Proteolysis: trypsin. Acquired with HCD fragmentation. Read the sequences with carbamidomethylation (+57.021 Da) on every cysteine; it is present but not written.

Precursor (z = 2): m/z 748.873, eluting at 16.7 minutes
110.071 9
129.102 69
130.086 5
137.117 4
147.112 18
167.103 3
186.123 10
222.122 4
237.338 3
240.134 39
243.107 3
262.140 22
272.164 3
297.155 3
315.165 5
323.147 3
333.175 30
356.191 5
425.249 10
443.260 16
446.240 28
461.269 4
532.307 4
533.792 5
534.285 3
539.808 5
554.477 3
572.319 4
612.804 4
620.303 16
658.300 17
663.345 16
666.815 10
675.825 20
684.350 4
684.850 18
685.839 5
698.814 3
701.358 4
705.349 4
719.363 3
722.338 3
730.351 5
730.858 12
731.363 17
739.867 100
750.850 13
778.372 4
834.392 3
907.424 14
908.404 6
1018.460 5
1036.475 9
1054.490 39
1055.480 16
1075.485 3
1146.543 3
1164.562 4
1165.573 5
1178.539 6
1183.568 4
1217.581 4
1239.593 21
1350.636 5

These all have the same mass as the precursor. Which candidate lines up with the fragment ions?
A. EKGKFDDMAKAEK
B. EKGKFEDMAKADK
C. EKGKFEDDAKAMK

B. Matched b and y ions per candidate: 11 for A, 20 for B and 14 for C.

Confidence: 99%
Peak identities:
- 147.112: y1
- 262.140: y2
- 333.175: y3
- 461.269: y4
- 532.307: y5
- 663.345: y6
- 778.372: y7
- 907.424: y8
- 1054.490: y9
- 1239.593: y11
- 620.303: y11^2+
- 684.350: y12^2+
- 315.165: b3
- 443.260: b4
- 719.363: b6
- 834.392: b7
- 1036.475: b9
- 1164.562: b10
- 1350.636: b12
- 675.825: b12^2+
- 129.102: y1-H2O
- 130.086: y1-NH3
- 240.134: b2-H2O
- 297.155: b3-H2O
- 425.249: b4-H2O
- 572.319: b5-H2O
- 701.358: b6-H2O
- 1018.460: b9-H2O
- 1146.543: b10-H2O
- 1217.581: b11-H2O
- 666.815: b12-H2O^2+
- 739.867: precursor-H2O^2+
- 186.123: int KG
- 1165.573: b10 iso1